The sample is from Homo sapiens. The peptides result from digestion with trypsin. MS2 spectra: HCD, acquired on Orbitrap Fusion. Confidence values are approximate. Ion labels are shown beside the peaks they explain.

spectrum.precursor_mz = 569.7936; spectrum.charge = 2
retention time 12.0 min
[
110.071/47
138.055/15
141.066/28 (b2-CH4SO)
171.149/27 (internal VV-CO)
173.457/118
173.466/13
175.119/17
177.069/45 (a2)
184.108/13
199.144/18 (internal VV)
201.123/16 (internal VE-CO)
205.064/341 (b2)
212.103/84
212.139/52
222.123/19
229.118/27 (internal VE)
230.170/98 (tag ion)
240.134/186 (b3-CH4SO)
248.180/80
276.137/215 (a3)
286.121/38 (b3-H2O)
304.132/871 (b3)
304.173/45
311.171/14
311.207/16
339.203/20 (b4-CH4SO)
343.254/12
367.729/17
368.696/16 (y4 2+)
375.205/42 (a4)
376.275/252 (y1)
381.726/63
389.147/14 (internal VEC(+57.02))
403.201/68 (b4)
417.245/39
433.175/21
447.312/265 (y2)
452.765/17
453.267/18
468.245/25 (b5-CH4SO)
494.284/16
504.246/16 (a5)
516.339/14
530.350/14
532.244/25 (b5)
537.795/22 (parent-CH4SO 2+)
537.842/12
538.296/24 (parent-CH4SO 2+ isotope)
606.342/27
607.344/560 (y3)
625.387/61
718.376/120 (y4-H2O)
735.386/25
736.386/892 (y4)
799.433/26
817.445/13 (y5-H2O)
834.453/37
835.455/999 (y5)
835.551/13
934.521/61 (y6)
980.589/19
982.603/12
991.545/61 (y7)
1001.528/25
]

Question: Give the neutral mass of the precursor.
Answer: It comes to 1137.573 Da, via (m/z − 1.00728) × 2.

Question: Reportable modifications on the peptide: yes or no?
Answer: Yes; oxidation on M1, carbamidomethylation on C6 and a TMT 6/10/11-plex tag on K8.

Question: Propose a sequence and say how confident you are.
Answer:
* M(+15.99)GVVEC(+57.02)AK(+229.16) (confidence 99%)

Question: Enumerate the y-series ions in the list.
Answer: y1, y2, y3, y4, y5, y6 and y7.